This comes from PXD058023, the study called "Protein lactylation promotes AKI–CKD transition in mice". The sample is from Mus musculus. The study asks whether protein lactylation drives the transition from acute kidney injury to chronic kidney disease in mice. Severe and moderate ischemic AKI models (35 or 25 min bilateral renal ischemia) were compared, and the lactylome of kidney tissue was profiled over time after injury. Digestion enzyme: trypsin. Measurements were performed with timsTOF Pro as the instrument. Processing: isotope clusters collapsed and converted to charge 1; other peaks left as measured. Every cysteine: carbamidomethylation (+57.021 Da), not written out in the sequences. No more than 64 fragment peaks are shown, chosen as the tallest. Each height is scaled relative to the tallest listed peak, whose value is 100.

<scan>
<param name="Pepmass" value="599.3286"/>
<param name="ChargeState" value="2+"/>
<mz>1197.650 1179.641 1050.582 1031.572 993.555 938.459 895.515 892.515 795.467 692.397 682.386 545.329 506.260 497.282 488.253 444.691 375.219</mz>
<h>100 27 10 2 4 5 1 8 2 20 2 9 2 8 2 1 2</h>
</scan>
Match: FGTK(lac)FGLDLK
Confidence: moderate, 75%
Observed mass: 1196.643 Da
What each peak is: 1197.650 precursor, 692.397 y6, 1050.582 y9, 545.329 y5, 497.282 y8++, 892.515 y7, 938.459 b8, 993.555 y8, 506.260 b4, 375.219 y3, 488.253 b4-H2O